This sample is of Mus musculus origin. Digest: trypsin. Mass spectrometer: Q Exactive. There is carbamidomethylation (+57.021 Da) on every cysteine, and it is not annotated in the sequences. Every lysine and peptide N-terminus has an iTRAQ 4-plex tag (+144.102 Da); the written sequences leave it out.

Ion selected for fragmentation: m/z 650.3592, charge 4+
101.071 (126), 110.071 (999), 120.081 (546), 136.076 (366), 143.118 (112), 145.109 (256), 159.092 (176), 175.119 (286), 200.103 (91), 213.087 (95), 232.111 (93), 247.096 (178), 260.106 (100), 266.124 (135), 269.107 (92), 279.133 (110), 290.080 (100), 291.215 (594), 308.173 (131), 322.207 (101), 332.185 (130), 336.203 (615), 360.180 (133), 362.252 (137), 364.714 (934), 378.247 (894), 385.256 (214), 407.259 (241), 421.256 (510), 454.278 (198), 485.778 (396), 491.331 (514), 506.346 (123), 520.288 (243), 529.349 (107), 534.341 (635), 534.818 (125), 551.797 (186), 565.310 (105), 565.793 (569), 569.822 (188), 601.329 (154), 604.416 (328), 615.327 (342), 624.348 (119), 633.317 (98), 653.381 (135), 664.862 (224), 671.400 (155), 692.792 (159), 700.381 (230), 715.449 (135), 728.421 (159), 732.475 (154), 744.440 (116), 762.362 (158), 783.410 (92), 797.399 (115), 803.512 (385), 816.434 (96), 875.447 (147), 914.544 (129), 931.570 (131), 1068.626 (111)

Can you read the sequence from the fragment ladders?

Taking the precursor at m/z 650.3592 with its charge of 4+, we get a neutral mass of 2597.408 Da.

Series: y; read from: C-terminus; start: water plus a proton (19.018):
y1 291.215: +272.197 = K(+144.10)
y2 378.247: +87.032 = S
y3 491.331: +113.084 = L/I
y4 604.416: +113.085 = L/I
y5 732.475: +128.059 = Q
y6 803.512: +71.037 = A
y7 931.570: +128.058 = Q
y8 1068.626: +137.056 = H
The gap from the last y ion to the whole peptide (MH+) is 1529.79, which corresponds to residues left unassigned

b ions read from the N-terminal end; the starting point is a proton (1.007):
b1 308.173: +307.166 = Y with the terminal +144.10
b2 421.256: +113.083 = L/I
b3 534.341: +113.085 = L/I
b4 671.400: +137.059 = H
b5 728.421: +57.021 = G

b 728.421 plus y 1068.626 differs from the neutral mass plus two protons by 802.38 = residues left unassigned

These singly charged ions give only part of the sequence: YLLHG{802.38}HQAQLLSK. L = Leu or Ile.

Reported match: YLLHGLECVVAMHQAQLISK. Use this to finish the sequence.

LEC[Carbamidomethyl]VVAM weighs 802.372, for the gap of 802.38.
The peptide's calculated mass is 2597.407 Da.

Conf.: 99%
Marked peaks: 291.215: y1 +K; 378.247: y2 +S; 491.331: y3 +I; 604.416: y4 +L; 732.475: y5 +Q; 803.512: y6 +A; 931.570: y7 +Q; 1068.626: y8 +H; 534.818: y8 2+; 308.173: b1 +Y; 421.256: b2 +L; 534.341: b3 +L; 671.400: b4 +H; 336.203: b4 2+; 728.421: b5 +G; 364.714: b5 2+; 485.778: b7 2+ +LE; 565.793: b8 2+ +C; 615.327: b9 2+ +V; 664.862: b10 2+ +V; 700.381: b11 2+ +A; 715.449: y5-NH3; 914.544: y7-NH3; 506.346: a3; 200.103: int. QA; 232.111: int. CV-CO; 260.106: int. CV; 266.124: int. HQ; 269.107: int. MH; 290.080: int. EC; 101.071: Q immonium; 110.071: H immonium; 136.076: Y immonium; 145.109: tag ion